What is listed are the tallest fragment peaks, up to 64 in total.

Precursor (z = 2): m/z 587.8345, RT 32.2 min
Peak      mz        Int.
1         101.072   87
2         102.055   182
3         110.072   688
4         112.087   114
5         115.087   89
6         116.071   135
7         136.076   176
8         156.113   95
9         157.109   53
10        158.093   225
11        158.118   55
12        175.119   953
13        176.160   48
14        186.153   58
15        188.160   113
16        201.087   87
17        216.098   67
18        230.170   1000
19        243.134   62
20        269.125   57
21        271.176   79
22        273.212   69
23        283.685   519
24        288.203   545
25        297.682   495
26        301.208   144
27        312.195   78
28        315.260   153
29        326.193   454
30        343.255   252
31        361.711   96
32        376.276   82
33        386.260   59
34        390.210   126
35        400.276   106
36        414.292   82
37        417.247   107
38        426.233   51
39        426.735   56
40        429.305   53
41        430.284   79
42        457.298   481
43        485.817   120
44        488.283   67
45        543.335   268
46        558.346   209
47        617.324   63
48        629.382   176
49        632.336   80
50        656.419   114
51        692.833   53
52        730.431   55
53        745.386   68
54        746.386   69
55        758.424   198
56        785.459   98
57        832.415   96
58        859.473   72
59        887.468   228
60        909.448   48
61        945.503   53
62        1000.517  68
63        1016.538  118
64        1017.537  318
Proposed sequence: (tmt)-LSQAEELR (0.99)
Elemental formula: C47[13C]4H88N13[15N]O17
Theoretical neutral mass: 1173.6556 Da
Precursor mass error: -1.0 ppm
Matched intensity: 45%
Taxon: Mus musculus
Assigned peaks: 230.17 cleaved tag | 175.12 y1 | 288.20 y2 | 343.26 b1 | 887.47 b6 | 158.09 y1-NH3 | 558.35 b3 | 758.42 b5 | 102.06 immonium E | 629.38 b4 | 315.26 a1 | 112.09 immonium R-NH3 | 417.25 y3 | 832.42 y7 | 101.07 immonium Q | 271.18 y2-NH3 | 430.28 b2 | 859.47 a6 | 745.39 y6 | 617.32 y5 | 730.43 a5 | 157.11 y1-H2O

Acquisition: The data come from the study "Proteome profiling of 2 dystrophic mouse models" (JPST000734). The biological source of the sample is Mus musculus. The sample: strain: C57BL/6 background; material: tibialis anterior muscle; health: mixed: healthy and Duchenne muscular dystrophy models; time: 16 weeks of age; multiplexed genotypes: wild type, mdx, mdx52 (3 mice each); fraction: IEF fraction 48. Protein cleavage by trypsin. Fragmentation by HCD; spectra measured on Q Exactive.